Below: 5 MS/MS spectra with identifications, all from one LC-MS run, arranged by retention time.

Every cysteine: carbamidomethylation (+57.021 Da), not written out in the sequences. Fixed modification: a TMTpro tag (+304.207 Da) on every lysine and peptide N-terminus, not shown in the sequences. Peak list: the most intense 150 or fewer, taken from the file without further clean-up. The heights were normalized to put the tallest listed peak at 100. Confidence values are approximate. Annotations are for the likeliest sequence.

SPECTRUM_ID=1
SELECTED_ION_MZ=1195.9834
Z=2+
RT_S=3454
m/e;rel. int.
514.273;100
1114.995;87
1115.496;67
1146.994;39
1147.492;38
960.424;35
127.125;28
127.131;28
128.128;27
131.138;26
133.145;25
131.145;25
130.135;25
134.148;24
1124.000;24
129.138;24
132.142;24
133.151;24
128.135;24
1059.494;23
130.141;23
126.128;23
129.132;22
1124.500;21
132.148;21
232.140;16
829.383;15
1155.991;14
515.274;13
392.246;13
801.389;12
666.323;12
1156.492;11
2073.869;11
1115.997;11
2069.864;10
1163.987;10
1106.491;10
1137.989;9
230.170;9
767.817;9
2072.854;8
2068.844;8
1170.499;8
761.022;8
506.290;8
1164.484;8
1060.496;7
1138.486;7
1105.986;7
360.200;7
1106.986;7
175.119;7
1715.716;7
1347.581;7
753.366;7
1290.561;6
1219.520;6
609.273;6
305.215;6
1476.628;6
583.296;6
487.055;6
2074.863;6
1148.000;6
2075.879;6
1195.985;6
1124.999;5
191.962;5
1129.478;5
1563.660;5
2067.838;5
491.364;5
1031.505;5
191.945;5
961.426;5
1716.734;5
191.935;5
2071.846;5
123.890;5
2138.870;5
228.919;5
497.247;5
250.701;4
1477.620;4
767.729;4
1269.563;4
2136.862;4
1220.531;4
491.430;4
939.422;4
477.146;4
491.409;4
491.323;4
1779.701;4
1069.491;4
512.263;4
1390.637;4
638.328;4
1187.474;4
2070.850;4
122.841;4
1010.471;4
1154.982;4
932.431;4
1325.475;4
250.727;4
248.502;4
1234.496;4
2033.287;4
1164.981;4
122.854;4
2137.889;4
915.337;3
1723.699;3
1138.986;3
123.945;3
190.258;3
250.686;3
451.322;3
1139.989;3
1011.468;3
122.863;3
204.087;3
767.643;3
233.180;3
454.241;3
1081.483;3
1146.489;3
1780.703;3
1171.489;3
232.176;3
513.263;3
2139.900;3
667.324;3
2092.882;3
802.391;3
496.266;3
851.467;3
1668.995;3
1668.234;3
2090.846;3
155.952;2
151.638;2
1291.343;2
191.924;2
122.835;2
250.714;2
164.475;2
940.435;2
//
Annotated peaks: 126.128 -> tag reporter, 127.125 -> tag reporter, 127.131 -> tag reporter, 128.128 -> tag reporter, 128.135 -> tag reporter, 129.132 -> tag reporter, 129.138 -> tag reporter, 130.135 -> tag reporter, 130.141 -> tag reporter, 131.138 -> tag reporter, 131.145 -> tag reporter, 132.142 -> tag reporter, 132.148 -> tag reporter, 133.145 -> tag reporter, 133.151 -> tag reporter, 134.148 -> tag reporter, 175.119 -> y1, 232.140 -> y2, 305.215 -> cleaved tag, 360.200 -> y3, 392.246 -> b1, 497.247 -> y5-NH3, 506.290 -> b2, 514.273 -> y5, 515.274 -> y5 iso1, 583.296 -> y6-H3PO4, 638.328 -> a3, 666.323 -> b3, 667.324 -> b3 iso1, 801.389 -> a4, 802.391 -> a4 iso1, 829.383 -> b4, 915.337 -> y8, 932.431 -> a5, 960.424 -> b5, 961.426 -> b5 iso1, 1059.494 -> b6, 1060.496 -> b6 iso1, 1146.994 -> precursor-H3PO4²⁺, 1147.492 -> precursor-H3PO4²⁺ iso1, 1148.000 -> precursor-H3PO4²⁺ iso2, 1163.987 -> precursor-CH4SO²⁺, 1164.484 -> precursor-CH4SO²⁺ iso1, 1164.981 -> precursor-CH4SO²⁺ iso2, 1187.474 -> precursor-NH3²⁺, 1195.985 -> precursor²⁺, 1219.520 -> b7, 1220.531 -> b7 iso1, 1234.496 -> y12-H3PO4, 1290.561 -> b8, 1347.581 -> b9, 1476.628 -> b10, 1477.620 -> b10 iso1, 1563.660 -> b11, 1779.701 -> b13-H3PO4, 1780.703 -> b13-H3PO4 iso1
Leading candidate: SNCYMVCAGESM[Oxidation]S[Phospho]PGQGR
Est. probability: 0.99
Alternative assignments: -
Intensity explained: 58% | Bond coverage: 15 of 17 | Order taken from the database: M12-S13, P14-G15

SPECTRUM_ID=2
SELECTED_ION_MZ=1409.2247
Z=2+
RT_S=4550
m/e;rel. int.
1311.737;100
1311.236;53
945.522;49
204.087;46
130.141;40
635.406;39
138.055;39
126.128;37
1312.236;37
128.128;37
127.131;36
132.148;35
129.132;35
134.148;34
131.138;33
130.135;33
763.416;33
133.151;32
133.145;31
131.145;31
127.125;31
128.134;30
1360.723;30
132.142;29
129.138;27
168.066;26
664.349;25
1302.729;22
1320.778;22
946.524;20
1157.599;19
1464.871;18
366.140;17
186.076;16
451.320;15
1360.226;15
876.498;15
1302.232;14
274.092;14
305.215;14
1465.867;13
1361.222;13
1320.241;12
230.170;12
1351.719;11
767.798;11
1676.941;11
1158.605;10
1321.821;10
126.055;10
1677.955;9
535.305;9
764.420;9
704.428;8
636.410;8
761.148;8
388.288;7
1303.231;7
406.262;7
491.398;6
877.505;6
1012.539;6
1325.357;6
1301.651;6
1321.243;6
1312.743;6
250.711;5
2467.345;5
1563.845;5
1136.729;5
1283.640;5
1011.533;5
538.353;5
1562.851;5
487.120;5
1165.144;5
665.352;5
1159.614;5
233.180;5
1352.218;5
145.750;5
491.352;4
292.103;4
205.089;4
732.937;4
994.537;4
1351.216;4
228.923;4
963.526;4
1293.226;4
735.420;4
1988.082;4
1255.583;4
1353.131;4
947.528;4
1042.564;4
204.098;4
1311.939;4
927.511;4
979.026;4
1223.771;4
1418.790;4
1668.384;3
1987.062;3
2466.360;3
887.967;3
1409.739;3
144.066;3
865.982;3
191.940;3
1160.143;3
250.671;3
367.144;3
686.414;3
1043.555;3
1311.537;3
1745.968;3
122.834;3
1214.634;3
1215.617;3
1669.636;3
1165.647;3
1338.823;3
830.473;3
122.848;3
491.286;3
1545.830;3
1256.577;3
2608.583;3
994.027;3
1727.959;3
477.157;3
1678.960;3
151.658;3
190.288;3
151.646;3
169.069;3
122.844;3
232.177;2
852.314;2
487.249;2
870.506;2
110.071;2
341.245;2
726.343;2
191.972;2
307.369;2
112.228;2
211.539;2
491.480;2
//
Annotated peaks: 126.128 -> tag reporter, 127.125 -> tag reporter, 127.131 -> tag reporter, 128.128 -> tag reporter, 128.134 -> tag reporter, 129.132 -> tag reporter, 129.138 -> tag reporter, 130.135 -> tag reporter, 130.141 -> tag reporter, 131.138 -> tag reporter, 131.145 -> tag reporter, 132.142 -> tag reporter, 132.148 -> tag reporter, 133.145 -> tag reporter, 133.151 -> tag reporter, 134.148 -> tag reporter, 305.215 -> cleaved tag, 406.262 -> b1, 451.320 -> y1, 535.305 -> b2, 538.353 -> y2, 635.406 -> y3, 636.410 -> y3 iso1, 664.349 -> b3, 665.352 -> b3 iso1, 704.428 -> y4-H3PO4, 732.937 -> y9-H3PO4²⁺, 735.420 -> a4, 763.416 -> b4, 764.420 -> b4 iso1, 876.498 -> b5, 877.505 -> b5 iso1, 887.967 -> y11²⁺, 945.522 -> b6-H3PO4, 946.524 -> b6-H3PO4 iso1, 947.528 -> b6-H3PO4 iso2, 979.026 -> y13-H3PO4²⁺, 1136.729 -> y5-H3PO4, 1157.599 -> b8-H3PO4, 1158.605 -> b8-H3PO4 iso1, 1159.614 -> b8-H3PO4 iso2, 1214.634 -> b9-H3PO4, 1223.771 -> y6-H3PO4, 1255.583 -> b8, 1256.577 -> b8 iso1, 1301.651 -> b10-H3PO4, 1360.226 -> precursor-H3PO4²⁺, 1360.723 -> precursor-H3PO4²⁺ iso1, 1361.222 -> precursor-H3PO4²⁺ iso2, 1418.790 -> y7, 1464.871 -> y9-H3PO4, 1465.867 -> y9-H3PO4 iso1, 1545.830 -> y9-NH3, 1562.851 -> y9, 1563.845 -> y9 iso1, 1676.941 -> y11-H3PO4, 1677.955 -> y11-H3PO4 iso1, 1678.960 -> y11-H3PO4 iso2
Leading candidate: TEEVLS[Phospho]PDGSPSKS[Phospho]PSK
Est. probability: 0.90
Alternative assignments: -
Intensity explained: 57% | Bond coverage: 11 of 16 | Order taken from the database: P7-D8, G9-S10, P11-S14

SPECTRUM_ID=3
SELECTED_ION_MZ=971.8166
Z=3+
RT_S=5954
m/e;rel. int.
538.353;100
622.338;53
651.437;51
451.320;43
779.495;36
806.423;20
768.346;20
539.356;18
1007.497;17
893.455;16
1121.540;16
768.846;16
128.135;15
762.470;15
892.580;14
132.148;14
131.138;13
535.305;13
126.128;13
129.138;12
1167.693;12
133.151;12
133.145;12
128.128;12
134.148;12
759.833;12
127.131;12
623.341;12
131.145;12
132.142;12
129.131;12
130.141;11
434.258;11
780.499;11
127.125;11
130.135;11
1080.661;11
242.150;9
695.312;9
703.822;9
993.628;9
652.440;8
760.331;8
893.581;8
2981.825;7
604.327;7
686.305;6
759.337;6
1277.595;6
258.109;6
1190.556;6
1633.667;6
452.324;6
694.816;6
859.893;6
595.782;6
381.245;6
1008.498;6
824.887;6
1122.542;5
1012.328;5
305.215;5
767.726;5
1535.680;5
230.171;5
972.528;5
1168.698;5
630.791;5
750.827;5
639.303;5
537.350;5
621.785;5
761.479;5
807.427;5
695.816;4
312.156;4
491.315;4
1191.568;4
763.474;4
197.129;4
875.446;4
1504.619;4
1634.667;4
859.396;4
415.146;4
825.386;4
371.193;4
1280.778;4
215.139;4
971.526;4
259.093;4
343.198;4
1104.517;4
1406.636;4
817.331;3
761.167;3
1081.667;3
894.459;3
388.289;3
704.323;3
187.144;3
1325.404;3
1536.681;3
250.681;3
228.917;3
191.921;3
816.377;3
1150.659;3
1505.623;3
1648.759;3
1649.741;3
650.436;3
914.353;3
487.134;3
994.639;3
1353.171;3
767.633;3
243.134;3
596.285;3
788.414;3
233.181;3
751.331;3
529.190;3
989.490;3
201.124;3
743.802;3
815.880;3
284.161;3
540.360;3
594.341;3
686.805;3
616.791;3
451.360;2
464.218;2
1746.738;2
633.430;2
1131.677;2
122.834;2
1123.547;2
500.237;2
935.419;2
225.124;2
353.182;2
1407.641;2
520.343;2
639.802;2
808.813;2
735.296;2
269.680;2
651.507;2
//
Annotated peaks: 126.128 -> tag reporter, 127.125 -> tag reporter, 127.131 -> tag reporter, 128.128 -> tag reporter, 128.135 -> tag reporter, 129.131 -> tag reporter, 129.138 -> tag reporter, 130.135 -> tag reporter, 130.141 -> tag reporter, 131.138 -> tag reporter, 131.145 -> tag reporter, 132.142 -> tag reporter, 132.148 -> tag reporter, 133.145 -> tag reporter, 133.151 -> tag reporter, 134.148 -> tag reporter, 187.144 -> int(TL-CO), 197.129 -> int(TL-H2O), 201.124 -> int(LS), 215.139 -> int(TL), 225.124 -> int(EL-H2O), 242.150 -> int(LQ), 243.134 -> int(EL), 259.093 -> int(EE), 269.680 -> y2²⁺, 305.215 -> cleaved tag, 343.198 -> int(TLQ), 381.245 -> y4-H2O²⁺, 434.258 -> b1, 451.320 -> y1, 452.324 -> y1 iso1, 520.343 -> y2-H2O, 535.305 -> b2, 538.353 -> y2, 539.356 -> y2 iso1, 540.360 -> y2 iso2, 594.341 -> a3, 604.327 -> b3-H2O, 622.338 -> b3, 623.341 -> b3 iso1, 633.430 -> y3-H2O, 651.437 -> y3, 652.440 -> y3 iso1, 761.479 -> y4-H2O, 762.470 -> y4-NH3, 763.474 -> y4-NH3 iso1, 779.495 -> y4, 780.499 -> y4 iso1, 788.414 -> b5-H2O, 806.423 -> b5, 807.427 -> b5 iso1, 875.446 -> b6-H2O, 892.580 -> y5, 893.455 -> b6, 893.581 -> y5 iso1, 894.459 -> b6 iso1, 989.490 -> b7-H2O, 993.628 -> y6, 994.639 -> y6 iso1, 1007.497 -> b7, 1008.498 -> b7 iso1, 1080.661 -> y7, 1081.667 -> y7 iso1, 1104.517 -> b8-NH3, 1121.540 -> b8, 1122.542 -> b8 iso1, 1123.547 -> b8 iso2, 1150.659 -> y8-NH3, 1167.693 -> y8, 1168.698 -> y8 iso1, 1190.556 -> b9-H3PO4, 1191.568 -> b9-H3PO4 iso1, 1277.595 -> b10-H3PO4, 1280.778 -> y9, 1406.636 -> b11-H3PO4, 1407.641 -> b11-H3PO4 iso1, 1504.619 -> b11, 1505.623 -> b11 iso1, 1535.680 -> b12-H3PO4, 1536.681 -> b12-H3PO4 iso1, 1633.667 -> b12, 1634.667 -> b12 iso1, 1648.759 -> b13-H3PO4, 1746.738 -> b13
Leading candidate: ETSPSSNNS[Phospho]SEELSSTLQLSK
Est. probability: 0.90
Alternative assignments: ETSPSSNNSS[Phospho]EELSSTLQLSK 0.05
Same sequence; the site is what is uncertain.
Intensity explained: 75% | Bond coverage: 17 of 20 | Order taken from the database: P4-S5, S9-E11

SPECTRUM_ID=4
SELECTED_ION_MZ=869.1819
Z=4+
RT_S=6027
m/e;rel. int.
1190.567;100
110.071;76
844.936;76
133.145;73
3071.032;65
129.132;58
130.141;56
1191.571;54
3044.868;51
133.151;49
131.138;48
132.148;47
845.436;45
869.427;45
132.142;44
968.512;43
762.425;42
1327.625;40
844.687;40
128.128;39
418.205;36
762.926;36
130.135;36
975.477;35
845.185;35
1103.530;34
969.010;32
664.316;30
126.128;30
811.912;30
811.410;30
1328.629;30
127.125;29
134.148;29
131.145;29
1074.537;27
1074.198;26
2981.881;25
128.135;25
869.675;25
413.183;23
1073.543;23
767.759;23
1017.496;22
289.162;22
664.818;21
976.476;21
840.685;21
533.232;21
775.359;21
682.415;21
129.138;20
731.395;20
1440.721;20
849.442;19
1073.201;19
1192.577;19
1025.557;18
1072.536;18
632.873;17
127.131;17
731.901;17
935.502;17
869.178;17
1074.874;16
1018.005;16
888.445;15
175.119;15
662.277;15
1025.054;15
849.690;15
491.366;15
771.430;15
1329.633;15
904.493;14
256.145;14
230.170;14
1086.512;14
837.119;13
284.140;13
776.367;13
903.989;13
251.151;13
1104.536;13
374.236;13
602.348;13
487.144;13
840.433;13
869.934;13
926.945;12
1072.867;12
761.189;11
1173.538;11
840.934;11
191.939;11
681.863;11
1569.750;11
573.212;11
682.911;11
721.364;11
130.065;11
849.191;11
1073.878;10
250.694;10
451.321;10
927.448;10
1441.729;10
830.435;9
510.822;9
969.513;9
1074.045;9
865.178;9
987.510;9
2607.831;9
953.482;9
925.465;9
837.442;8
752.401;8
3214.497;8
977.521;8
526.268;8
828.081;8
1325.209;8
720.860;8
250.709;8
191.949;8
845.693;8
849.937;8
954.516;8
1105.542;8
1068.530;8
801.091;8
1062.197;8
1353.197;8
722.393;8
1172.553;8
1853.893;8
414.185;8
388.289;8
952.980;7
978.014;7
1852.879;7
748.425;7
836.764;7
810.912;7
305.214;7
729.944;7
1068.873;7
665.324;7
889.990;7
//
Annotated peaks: 110.071 -> immonium H, 126.128 -> tag reporter, 127.125 -> tag reporter, 127.131 -> tag reporter, 128.128 -> tag reporter, 128.135 -> tag reporter, 129.132 -> tag reporter, 129.138 -> tag reporter, 130.135 -> tag reporter, 130.141 -> tag reporter, 131.138 -> tag reporter, 131.145 -> tag reporter, 132.142 -> tag reporter, 132.148 -> tag reporter, 133.145 -> tag reporter, 133.151 -> tag reporter, 134.148 -> tag reporter, 175.119 -> y1, 251.151 -> int(IH), 256.145 -> int(PW-CO), 284.140 -> int(PW), 289.162 -> y2, 305.214 -> cleaved tag, 413.183 -> int(PWE), 414.185 -> int(PWE) iso1, 418.205 -> y3, 526.268 -> int(PWEI), 533.232 -> y4, 573.212 -> int(CPWE), 602.348 -> b3-H3PO4, 632.873 -> b6-H3PO4²⁺, 662.277 -> y5, 664.316 -> y11²⁺, 664.818 -> y11²⁺ iso1, 665.324 -> y11²⁺ iso2, 681.863 -> b6²⁺, 682.415 -> b7-H3PO4²⁺, 682.911 -> b7-H3PO4²⁺ iso1, 720.860 -> y12²⁺, 721.364 -> y12²⁺ iso1, 722.393 -> b7-H2O²⁺, 731.395 -> b7²⁺, 731.901 -> b7²⁺ iso1, 762.425 -> b8-H3PO4²⁺, 762.926 -> b8-H3PO4²⁺ iso1, 775.359 -> y6, 776.367 -> y6 iso1, 811.410 -> b8²⁺, 811.912 -> b8²⁺ iso1, 844.687 -> precursor-H3PO4⁴⁺, 844.936 -> precursor-H3PO4⁴⁺ iso1, 845.185 -> precursor-H3PO4⁴⁺ iso2, 845.436 -> precursor-H3PO4⁴⁺ iso3, 869.178 -> precursor⁴⁺, 869.427 -> precursor⁴⁺ iso1, 869.675 -> precursor⁴⁺ iso2, 888.445 -> y7, 903.989 -> b10-H3PO4²⁺, 904.493 -> b10-H3PO4²⁺ iso1, 925.465 -> y20³⁺, 926.945 -> y15²⁺, 927.448 -> y15²⁺ iso1, 952.980 -> b10²⁺, 953.482 -> b10²⁺ iso1, 968.512 -> b11-H3PO4²⁺, 969.010 -> b11-H3PO4²⁺ iso1, 969.513 -> b11-H3PO4²⁺ iso2, 975.477 -> y8, 976.476 -> y8 iso1, 1017.496 -> b11²⁺, 1018.005 -> b11²⁺ iso1, 1025.054 -> b12-H3PO4²⁺, 1025.557 -> b12-H3PO4²⁺ iso1, 1086.512 -> y9-NH3, 1103.530 -> y9, 1104.536 -> y9 iso1, 1105.542 -> y9 iso2, 1172.553 -> y10-H2O, 1173.538 -> y10-NH3, 1190.567 -> y10, 1191.571 -> y10 iso1, 1192.577 -> y10 iso2, 1327.625 -> y11, 1328.629 -> y11 iso1, 1329.633 -> y11 iso2, 1440.721 -> y12, 1441.729 -> y12 iso1, 1569.750 -> y13, 1852.879 -> y15, 1853.893 -> y15 iso1
Leading candidate: S[Phospho]IDKTEVCPWEIHSQSLLEDENR
Est. probability: 0.99
Alternative assignments: -
Intensity explained: 74% | Bond coverage: 17 of 22 | Order taken from the database: S1-D3, K4-E6, P9-W10

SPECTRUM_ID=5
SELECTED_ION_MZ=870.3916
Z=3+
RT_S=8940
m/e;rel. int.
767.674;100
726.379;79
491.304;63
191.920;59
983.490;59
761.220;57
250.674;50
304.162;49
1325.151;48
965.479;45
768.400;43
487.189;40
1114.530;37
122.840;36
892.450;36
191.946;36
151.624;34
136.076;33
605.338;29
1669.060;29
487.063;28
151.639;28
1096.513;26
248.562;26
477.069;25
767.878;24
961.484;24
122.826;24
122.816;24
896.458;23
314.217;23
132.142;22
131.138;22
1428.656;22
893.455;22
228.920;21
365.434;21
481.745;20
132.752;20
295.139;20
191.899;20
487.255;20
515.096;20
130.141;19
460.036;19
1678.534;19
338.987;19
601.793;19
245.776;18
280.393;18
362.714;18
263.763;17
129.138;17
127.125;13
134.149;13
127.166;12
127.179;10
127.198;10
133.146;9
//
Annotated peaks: 127.125 -> tag reporter, 129.138 -> tag reporter, 130.141 -> tag reporter, 131.138 -> tag reporter, 132.142 -> tag reporter, 133.146 -> tag reporter, 134.149 -> tag reporter, 136.076 -> immonium Y, 304.162 -> y2, 605.338 -> b2, 726.379 -> y6, 768.400 -> b3, 892.450 -> y8-H3PO4, 893.455 -> y8-H3PO4 iso1, 896.458 -> b4, 965.479 -> b5-H2O, 983.490 -> b5, 1096.513 -> b6-H2O, 1114.530 -> b6
Leading candidate: NWYQSMIPQS[Phospho]PS[Phospho]PPLDER
Est. probability: 0.90
Alternative assignments: -
Intensity explained: 34% | Bond coverage: 7 of 17 | Order taken from the database: N1-W2, I7-S12, P13-D16, E17-R18

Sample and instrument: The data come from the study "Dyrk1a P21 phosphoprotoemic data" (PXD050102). The sample was prepared from Mus musculus. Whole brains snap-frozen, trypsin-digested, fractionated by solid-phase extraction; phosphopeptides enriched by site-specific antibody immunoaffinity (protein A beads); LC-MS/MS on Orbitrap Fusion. Experimental condition: material: whole brain; time: postnatal day 21; extract: phosphopeptide immunoaffinity enrichment. Cleavage enzyme: trypsin. Setup: Orbitrap Fusion, HCD.